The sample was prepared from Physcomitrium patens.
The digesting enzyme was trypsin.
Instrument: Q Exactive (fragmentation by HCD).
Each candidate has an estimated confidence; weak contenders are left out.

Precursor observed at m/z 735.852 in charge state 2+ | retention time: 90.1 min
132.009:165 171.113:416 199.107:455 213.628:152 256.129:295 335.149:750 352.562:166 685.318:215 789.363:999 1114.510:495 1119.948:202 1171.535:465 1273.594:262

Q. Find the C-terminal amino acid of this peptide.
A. Arginine (R)

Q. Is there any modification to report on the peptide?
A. Yes. Modification(s): carbamidomethylation on C12.

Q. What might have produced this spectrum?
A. TPTGPVEPIEDC[Carbamidomethyl]R (confident, 99%)

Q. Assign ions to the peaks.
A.
- a2, 171.113
- b2, 199.107
- internal PTG, 256.129
- y2, 335.149
- y12++, 685.318
- y6, 789.363
- y9, 1114.510
- y10, 1171.535

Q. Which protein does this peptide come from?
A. SMP-30/Gluconolactonase/LRE-like region domain-containing protein (LOC112281902, A0A2K1KQD2), residues 47 to 59.

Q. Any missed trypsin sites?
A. No missed sites.

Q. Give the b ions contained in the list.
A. b2.